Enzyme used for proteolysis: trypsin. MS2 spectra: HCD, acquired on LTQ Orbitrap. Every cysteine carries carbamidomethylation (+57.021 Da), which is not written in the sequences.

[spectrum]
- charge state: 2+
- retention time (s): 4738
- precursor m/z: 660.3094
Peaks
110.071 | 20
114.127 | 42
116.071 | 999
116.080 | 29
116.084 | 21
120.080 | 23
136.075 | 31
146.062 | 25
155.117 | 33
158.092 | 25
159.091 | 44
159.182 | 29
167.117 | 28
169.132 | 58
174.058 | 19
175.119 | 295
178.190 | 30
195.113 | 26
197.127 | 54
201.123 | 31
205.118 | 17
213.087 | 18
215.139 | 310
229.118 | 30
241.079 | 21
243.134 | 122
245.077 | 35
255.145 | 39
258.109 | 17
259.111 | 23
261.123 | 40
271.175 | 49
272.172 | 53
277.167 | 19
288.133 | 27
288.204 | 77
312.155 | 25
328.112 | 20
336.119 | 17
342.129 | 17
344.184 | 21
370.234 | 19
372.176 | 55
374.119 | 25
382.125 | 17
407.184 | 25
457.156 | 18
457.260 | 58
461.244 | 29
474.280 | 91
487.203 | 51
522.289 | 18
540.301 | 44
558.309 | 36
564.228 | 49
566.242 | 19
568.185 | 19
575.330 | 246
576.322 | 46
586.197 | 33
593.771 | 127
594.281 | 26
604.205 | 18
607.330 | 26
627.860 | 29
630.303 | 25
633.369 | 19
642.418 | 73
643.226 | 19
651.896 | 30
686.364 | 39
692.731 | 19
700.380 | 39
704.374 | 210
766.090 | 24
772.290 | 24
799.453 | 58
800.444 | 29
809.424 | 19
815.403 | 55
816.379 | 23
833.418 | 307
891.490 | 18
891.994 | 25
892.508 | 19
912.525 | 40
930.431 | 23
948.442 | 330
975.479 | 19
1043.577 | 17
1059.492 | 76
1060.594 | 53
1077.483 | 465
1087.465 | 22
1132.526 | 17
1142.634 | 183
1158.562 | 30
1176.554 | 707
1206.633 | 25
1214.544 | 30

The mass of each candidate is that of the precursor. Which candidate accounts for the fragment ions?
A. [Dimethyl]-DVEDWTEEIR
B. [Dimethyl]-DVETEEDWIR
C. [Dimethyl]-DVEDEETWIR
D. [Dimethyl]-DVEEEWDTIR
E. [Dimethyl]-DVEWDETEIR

Best fit: C

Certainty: 90%
Fragment annotation:
116.071 → a1
158.092 → y1-17
159.091 → Imm-W
175.119 → y1
201.123 → internal VE-28
215.139 → a2
229.118 → internal VE
243.134 → b2
245.077 → internal ED
271.175 → y2-17
288.133 → internal TW
288.204 → y2
344.184 → a3
372.176 → b3
374.119 → internal EDE
457.260 → y3-17
474.280 → y3
487.203 → b4
558.309 → y4-17
575.330 → y4
686.364 → y5-18
704.374 → y5
815.403 → y6-18
833.418 → y6
930.431 → y7-18
948.442 → y7
1077.483 → y8
1176.554 → y9